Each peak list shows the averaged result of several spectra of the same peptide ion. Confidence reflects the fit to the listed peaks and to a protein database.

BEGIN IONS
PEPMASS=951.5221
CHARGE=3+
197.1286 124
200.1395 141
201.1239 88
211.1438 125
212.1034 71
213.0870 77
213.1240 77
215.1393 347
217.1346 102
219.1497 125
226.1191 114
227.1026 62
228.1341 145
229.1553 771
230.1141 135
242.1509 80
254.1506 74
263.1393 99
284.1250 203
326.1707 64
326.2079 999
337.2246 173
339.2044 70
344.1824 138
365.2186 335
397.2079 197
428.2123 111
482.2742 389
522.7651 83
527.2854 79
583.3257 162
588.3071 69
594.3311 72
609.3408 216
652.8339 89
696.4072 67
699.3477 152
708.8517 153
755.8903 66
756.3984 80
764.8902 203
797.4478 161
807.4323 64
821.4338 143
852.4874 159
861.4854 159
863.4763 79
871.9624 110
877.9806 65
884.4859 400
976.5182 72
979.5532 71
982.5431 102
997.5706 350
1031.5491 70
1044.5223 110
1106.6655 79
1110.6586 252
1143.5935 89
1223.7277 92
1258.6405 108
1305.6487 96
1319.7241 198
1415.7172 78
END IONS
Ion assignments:
482.2742	y4
583.3257	y5 +T
696.4072	y6 +L
797.4478	y7 +T
884.4859	y8 +S
997.5706	y9 +L
1110.6586	y10 +L
1223.7277	y11 +L
1319.7241	y25^2+
215.1393	b2 +TL
1258.6405	b12
871.9624	b17^2+
979.5532	y9-H2O
197.1286	b2-H2O
699.3477	b14-NH3^2+
976.5182	b19-NH3^2+
254.1506	int(PGV)
Putative peptide: TLPGVFSRDGLDVGSQLLLSTLTPHTK (confidence 0.90)
Modifications: none | Elemental formula: C127H210N34O40 | Monoisotopic mass: 2851.5444 Da | Share of listed intensity explained: 31% | Backbone bonds with an ion: 10 of 26 | Source protein: Ribosomal RNA small subunit methyltransferase C (rsmC, P39406) | Residues: 171-197 | Order not shown by the fragments: T1-L2, P3-D12, V13-Q16, P24-K27

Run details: Taxon: Escherichia coli. The fragmentation method was HCD.